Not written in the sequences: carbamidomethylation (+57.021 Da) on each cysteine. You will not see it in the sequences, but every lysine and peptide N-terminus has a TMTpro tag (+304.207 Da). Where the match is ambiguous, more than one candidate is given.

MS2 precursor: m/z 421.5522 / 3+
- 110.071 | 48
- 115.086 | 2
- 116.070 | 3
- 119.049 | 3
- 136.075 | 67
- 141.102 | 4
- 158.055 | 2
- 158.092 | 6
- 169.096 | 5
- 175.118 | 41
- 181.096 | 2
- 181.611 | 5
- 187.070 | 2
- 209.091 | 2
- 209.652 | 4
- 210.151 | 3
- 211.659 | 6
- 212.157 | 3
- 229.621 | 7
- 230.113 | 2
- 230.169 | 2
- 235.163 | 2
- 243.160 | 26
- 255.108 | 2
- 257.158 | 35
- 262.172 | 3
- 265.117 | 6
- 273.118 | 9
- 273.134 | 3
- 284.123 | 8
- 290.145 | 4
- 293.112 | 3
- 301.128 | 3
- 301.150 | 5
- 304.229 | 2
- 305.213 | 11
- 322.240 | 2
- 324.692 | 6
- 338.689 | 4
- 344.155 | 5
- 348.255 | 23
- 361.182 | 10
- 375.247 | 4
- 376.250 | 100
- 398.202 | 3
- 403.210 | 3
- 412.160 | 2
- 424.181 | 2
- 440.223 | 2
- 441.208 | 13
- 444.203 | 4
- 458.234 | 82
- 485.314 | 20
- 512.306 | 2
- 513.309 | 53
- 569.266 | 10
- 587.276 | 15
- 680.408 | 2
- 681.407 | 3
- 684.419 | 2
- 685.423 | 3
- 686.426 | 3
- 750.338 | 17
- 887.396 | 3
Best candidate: AHYEPADR (0.99)
Formula: C49[13C]7H84N14[15N]2O17
Error: -2.2 ppm
Explained intensity: 85%
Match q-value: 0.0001
Source protein: Mitogen-activated protein kinase kinase kinase kinase 4 (MAP4K4, O95819)
Position in protein: 558-565
Species: Homo sapiens
Observed mass: 1261.635 Da
Order not fixed by the main ion series: none
Explained peaks: 110.07 -> Imm-H, 136.08 -> Imm-Y, 141.10 -> internal-PA-CO, 158.09 -> y1-NH3, 169.10 -> internal-PA, 175.12 -> y1, 181.10 -> y3^2, 187.07 -> internal-AD, 229.62 -> y4^2, 257.16 -> b2^2, 265.12 -> internal-YE-CO, 273.12 -> y2-NH3, 273.13 -> internal-HY-CO, 284.12 -> internal-PAD, 290.15 -> y2, 293.11 -> internal-YE, 301.13 -> internal-HY, 305.21 -> intact tag, 338.69 -> b3^2, 344.16 -> y3-NH3, 348.26 -> a1, 361.18 -> y3, 376.25 -> b1, 403.21 -> b4^2, 440.22 -> y4-H2O, 441.21 -> y4-NH3, 444.20 -> y7^2, 458.23 -> y4, 485.31 -> a2, 513.31 -> b2, 569.27 -> y5-H2O, 587.28 -> y5, 750.34 -> y6, 887.40 -> y7

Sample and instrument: The specimen is from Homo sapiens. Recorded for this sample: material: Merkel cell carcinoma cells. The protease here was trypsin. The fragmentation method was HCD, and the measurements were made on Orbitrap Eclipse.